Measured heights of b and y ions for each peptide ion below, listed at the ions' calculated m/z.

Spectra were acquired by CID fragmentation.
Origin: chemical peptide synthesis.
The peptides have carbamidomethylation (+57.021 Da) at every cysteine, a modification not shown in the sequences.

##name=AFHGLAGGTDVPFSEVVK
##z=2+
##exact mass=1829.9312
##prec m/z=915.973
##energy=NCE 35
# Product m/z	int	Ion
345.250	33	y3
356.172	165	b3
413.193	198	b4
464.220	11	b10(2+)
474.292	40	y4
510.274	310	y9(2+)
513.754	10	b11(2+)
526.277	406	b5
561.324	60	y5
562.280	22	b12(2+)
589.309	11	y11(2+)
597.314	551	b6
617.819	57	y12(2+)
635.814	32	b13(2+)
653.338	25	y13(2+)
654.336	268	b7
679.330	39	b14(2+)
708.393	51	y6
711.357	250	b8
738.391	28	y15(2+)
743.852	94	b15(2+)
793.386	119	b16(2+)
805.445	999	y7
806.920	970	y16(2+)
812.405	167	b9
842.920	34	b17(2+)
880.454	116	y17(2+)
904.514	507	y8
927.432	273	b10
1019.541	226	y9
1026.500	737	b11
1120.589	171	y10
1123.553	38	b12
1177.610	357	y11
1234.631	1000	y12
1270.621	77	b13
1305.668	693	y13
1357.654	32	b14
1418.753	134	y14
1475.774	417	y15
1486.696	69	b15
1585.765	95	b16
1612.833	9	y16
1684.833	63	b17

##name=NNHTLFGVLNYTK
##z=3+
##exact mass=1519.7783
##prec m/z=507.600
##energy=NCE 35
# Product m/z	int	Ion
147.113	5	y1
206.116	1	y3(2+)
229.093	8	b2
234.104	1	b4(2+)
248.160	27	y2
263.137	4	y4(2+)
290.646	28	b5(2+)
319.679	163	y5(2+)
364.180	125	b6(2+)
366.152	10	b3
369.213	127	y6(2+)
392.690	65	b7(2+)
397.724	232	y7(2+)
411.224	77	y3
442.225	625	b8(2+)
467.200	11	b4
471.258	10	y8(2+)
498.767	260	b9(2+)
525.267	434	y4
555.788	73	b10(2+)
578.324	4	y10(2+)
580.284	158	b5
637.320	100	b11(2+)
638.351	1000	y5
646.854	18	y11(2+)
687.844	160	b12(2+)
703.875	12	y12(2+)
727.352	181	b6
737.419	84	y6
784.374	126	b7
794.441	239	y7
883.442	151	b8
941.509	31	y8
996.526	4	b9
1110.569	1	b10

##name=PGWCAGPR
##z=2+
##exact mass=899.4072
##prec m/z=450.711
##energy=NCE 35
# Product m/z	int	Ion
155.081	159	b2
175.119	53	y1
272.172	114	y2
280.634	14	y5(2+)
329.193	450	y3
341.161	299	b3
373.674	207	y6(2+)
400.230	566	y4
402.185	14	y7(2+)
501.191	187	b4
560.261	1000	y5
572.229	155	b5
629.250	63	b6
726.303	15	b7
746.340	749	y6
803.362	947	y7

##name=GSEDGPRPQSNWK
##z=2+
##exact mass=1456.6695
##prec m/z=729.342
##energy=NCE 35
# Product m/z	int	Ion
274.103	1	b3
333.192	40	y2
350.156	1	b7(2+)
380.193	1	y6(2+)
389.130	5	b4
446.152	3	b5
447.235	12	y3
458.243	3	y7(2+)
462.712	6	b9(2+)
506.770	11	y8(2+)
534.267	26	y4
535.281	1000	y9(2+)
543.205	3	b6
563.250	4	b11(2+)
592.794	83	y10(2+)
656.289	48	b12(2+)
657.315	28	y11(2+)
662.326	5	y5
699.306	83	b7
700.831	31	y12(2+)
759.378	62	y6
796.358	4	b8
915.480	3	y7
924.417	68	b9
1011.449	25	b10
1012.532	17	y8
1069.554	25	y9
1125.492	91	b11
1184.581	7	y10
1311.571	75	b12
1313.623	4	y11